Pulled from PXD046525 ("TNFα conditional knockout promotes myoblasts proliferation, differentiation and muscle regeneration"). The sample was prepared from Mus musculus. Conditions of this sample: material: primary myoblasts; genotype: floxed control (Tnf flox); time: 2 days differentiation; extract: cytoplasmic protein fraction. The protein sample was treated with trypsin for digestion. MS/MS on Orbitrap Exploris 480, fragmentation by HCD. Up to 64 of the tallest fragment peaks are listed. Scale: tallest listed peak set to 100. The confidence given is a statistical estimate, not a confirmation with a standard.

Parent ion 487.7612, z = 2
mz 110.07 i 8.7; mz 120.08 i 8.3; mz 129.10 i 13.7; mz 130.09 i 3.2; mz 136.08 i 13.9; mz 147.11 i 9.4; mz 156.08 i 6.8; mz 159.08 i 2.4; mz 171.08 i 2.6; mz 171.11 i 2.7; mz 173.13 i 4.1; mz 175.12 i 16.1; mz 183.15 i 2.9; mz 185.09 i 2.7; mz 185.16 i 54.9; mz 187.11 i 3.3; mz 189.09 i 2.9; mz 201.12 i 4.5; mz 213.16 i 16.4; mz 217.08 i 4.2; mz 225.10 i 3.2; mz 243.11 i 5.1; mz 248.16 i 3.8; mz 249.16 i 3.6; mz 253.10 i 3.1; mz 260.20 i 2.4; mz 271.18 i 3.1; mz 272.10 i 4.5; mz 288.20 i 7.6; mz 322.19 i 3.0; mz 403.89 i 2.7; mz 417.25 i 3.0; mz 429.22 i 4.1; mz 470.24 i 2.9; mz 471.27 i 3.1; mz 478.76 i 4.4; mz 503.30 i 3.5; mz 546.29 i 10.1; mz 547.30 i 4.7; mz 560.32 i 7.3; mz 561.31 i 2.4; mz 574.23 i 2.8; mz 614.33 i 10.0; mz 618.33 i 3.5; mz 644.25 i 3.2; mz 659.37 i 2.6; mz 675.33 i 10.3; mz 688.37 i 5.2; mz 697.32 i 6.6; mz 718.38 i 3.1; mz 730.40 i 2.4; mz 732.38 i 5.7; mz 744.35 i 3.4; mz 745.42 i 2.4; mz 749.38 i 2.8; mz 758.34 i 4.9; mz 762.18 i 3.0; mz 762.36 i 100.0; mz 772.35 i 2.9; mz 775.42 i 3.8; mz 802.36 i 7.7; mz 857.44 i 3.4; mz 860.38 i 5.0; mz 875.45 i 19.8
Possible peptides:
* VLSEEEIR (high, 99%)
Modifications: none
Chemical formula: C41H71N11O16
Error: -0.2 ppm
Matched intensity: 55%
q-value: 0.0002
From protein: Pentraxin-related protein PTX3 (Ptx3, P48759)
Position in protein: 342-349
Protein's organism: Mus musculus
Peaks accounted for:
173.13	int LS-CO
175.12	y1
185.16	a2
189.09	int SE-CO
201.12	int LS
213.16	b2
217.08	int SE
271.18	y2-NH3
288.20	y2
417.25	y3
429.22	y7-H2O 2+
546.29	y4
675.33	y5
744.35	y6-H2O
762.36	y6
857.44	y7-H2O
875.45	y7